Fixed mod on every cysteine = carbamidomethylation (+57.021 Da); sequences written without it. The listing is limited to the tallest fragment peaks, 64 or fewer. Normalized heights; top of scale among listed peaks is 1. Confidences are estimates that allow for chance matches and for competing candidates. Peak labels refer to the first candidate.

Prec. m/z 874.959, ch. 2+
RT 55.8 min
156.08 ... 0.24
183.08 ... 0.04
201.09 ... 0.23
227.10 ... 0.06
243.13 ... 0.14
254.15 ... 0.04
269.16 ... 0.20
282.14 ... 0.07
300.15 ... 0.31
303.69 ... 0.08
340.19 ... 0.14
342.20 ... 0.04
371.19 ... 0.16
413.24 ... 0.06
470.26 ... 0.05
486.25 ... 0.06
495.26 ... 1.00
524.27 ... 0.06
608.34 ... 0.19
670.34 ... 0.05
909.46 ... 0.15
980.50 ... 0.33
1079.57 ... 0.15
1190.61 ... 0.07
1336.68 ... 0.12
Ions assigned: 156.08 = y1 +H; 269.16 = y2 +L; 495.26 = y4 +PE; 608.34 = y5 +L; 909.46 = y8 +SDV; 980.50 = y9 +A; 1079.57 = y10 +V; 1336.68 = y12 +EQ; 201.09 = b2 +EA; 300.15 = b3 +V; 413.24 = b4 +L; 670.34 = b6 +EQ; 1190.61 = y11-NH3; 183.08 = b2-H2O; 282.14 = b3-H2O; 524.27 = b5-H2O; 227.10 = internal PE; 243.13 = internal LE; 340.19 = internal LPE; 342.20 = internal VLE; 371.19 = internal LEQ; 470.26 = internal VLEQ
Candidate: EAVLEQVASDVLPELH
Confidence: confident
Mods: none
Elemental formula: C77H125N19O27
Calculated monoisotopic mass: 1747.8992 Da
Protein match: Luciferase family protein (RAM_01125, A0A9R0NQE7)
Location: 278-293
Protein's organism: Amycolatopsis mediterranei
Order not fixed by the main ion series: E1-A2, E5-Q6, S9-V11, P13-E14

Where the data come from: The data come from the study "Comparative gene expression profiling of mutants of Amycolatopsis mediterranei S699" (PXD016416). Organism(s): Amycolatopsis mediterranei S699. Experimental condition: material: cells. The digestion used trypsin. The spectra were recorded on Q Exactive.